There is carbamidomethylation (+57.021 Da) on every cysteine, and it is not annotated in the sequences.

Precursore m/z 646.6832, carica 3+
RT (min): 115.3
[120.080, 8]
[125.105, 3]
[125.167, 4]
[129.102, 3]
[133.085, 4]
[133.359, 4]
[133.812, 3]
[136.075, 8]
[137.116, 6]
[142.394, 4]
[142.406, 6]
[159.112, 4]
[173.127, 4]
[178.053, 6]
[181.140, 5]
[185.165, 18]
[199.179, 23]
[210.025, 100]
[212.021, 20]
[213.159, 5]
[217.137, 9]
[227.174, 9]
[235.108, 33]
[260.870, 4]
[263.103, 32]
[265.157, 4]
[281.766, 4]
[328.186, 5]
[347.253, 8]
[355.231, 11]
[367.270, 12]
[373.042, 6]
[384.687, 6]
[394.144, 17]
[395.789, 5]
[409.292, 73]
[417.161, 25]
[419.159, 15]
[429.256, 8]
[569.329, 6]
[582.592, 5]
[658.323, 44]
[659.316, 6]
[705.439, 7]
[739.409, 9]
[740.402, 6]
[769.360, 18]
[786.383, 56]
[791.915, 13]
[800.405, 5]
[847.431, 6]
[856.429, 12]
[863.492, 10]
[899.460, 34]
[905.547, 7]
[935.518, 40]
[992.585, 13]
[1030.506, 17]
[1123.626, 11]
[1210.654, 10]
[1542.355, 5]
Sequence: LLESGDLSMSSIK[Label:13C(6)15N(2)]VDGIR[Label:13C(6)15N(4)]
Confidence in the match: probable, 90%
Other candidates: none
Modifications: a heavy SILAC label on K13 and a heavy SILAC label on R18
Chemical formula: C69[13C]12H142N16[15N]6O29S
Calculated mass: 1937.0258 Da
Matched intensity: 15%
Bond coverage: 9 of 17
Protein: AP-3 complex subunit delta-1 (AP3D1, O14617)
Protein's organism: Homo sapiens
Precursor neutral mass: 1937.028 Da
Fragment ions: y3 355.231, y5 569.329, y6 705.439, y8 905.547, y9 992.585, y10 1123.626, y11 1210.654, y15²⁺ 791.915, y16²⁺ 856.429, b2 227.174, y16-H2O²⁺ 847.431, a2 199.179

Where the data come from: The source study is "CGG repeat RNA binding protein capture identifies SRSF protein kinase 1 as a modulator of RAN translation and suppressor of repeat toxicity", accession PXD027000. Sample: Homo sapiens. Experimental condition: strain: HEK293T; material: cells; extract: FLAG pull-down of PP7-tagged RNA. Protease for the digest: trypsin. Setup: Orbitrap Fusion, HCD.